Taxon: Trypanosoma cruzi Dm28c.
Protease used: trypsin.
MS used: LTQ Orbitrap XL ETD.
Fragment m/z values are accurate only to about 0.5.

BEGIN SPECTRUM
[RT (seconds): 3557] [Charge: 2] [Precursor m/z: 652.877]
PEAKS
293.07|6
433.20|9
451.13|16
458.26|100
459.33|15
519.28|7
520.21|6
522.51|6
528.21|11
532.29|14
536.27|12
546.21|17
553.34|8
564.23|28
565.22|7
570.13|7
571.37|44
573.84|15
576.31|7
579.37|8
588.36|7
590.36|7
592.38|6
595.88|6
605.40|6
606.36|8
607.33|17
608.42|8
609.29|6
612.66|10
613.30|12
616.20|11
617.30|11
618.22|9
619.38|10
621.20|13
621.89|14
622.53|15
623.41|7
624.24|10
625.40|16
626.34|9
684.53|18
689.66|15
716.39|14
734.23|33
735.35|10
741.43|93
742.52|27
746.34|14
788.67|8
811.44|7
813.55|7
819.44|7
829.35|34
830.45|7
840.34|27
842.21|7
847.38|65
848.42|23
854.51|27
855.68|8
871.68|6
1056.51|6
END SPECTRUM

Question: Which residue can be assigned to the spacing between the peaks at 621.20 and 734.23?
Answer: The residue matching the gap of 113.03 is leucine or isoleucine (L/I), residue mass 113.08.

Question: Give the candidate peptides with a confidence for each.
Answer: GTYEIGLIPLTK (0.99)

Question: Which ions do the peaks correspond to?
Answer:
- 458.26: y(4)
- 741.43: y(7)
- 847.38: b(8)
- 571.37: y(5)
- 829.35: b(8)-H2O
- 734.23: b(7)
- 564.23: b(5)
- 854.51: y(8)
- 742.52: y(7) isotope
- 848.42: b(8) isotope
- 684.53: y(6)
- 546.21: b(5)-H2O
- 451.13: b(4)
- 459.33: y(4) isotope
- 573.84: y(10) 2+
- 716.39: b(7)-H2O
- 621.20: b(6)
- 536.27: a(5)
- 735.35: b(7) isotope
- 433.20: b(4)-H2O
- 855.68: y(8) isotope
- 553.34: y(5)-H2O
- 819.44: a(8)
- 565.22: b(5) isotope
- 830.45: b(8)-H2O isotope